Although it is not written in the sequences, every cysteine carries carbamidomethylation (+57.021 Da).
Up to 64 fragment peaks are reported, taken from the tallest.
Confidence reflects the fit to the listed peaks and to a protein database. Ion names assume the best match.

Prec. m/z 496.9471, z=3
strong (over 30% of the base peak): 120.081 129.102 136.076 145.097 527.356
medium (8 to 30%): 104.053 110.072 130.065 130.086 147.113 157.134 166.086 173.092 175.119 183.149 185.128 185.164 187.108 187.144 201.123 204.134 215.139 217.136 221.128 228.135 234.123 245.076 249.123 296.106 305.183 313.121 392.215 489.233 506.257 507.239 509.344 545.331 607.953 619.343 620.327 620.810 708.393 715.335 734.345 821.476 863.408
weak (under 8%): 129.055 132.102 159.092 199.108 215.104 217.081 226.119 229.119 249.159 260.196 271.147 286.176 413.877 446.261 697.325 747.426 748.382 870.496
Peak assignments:
y1-H2O	129.102
y1-NH3	130.086
y1	147.113
y2-NH3	187.108
y2	204.134
int VSV	286.176
y3	305.183
y4	392.215
y5-NH3	489.233
y5	506.257
b5-H2O	509.344
b5	527.356
y6	619.343
y7	748.382
y8	863.408
b8	870.496
Hits:
* KLVSVVDELNSTGK - firm
Mods: none; Molecular formula: C64H113N17O23; Error: -0.0 ppm; Intensity explained: 28%; Bonds covered: 9 of 13; Source protein: ATP-grasp domain-containing protein (NEMVEDRAFT_v1g237361, A7SLX8); Residues: 336-349; Order not fixed by the main ion series: K1-V5

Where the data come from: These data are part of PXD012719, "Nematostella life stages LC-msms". The sample was taken from Nematostella vectensis. The proteins had been digested by trypsin. The measurements used Q Exactive as the mass spectrometer and HCD for fragmentation.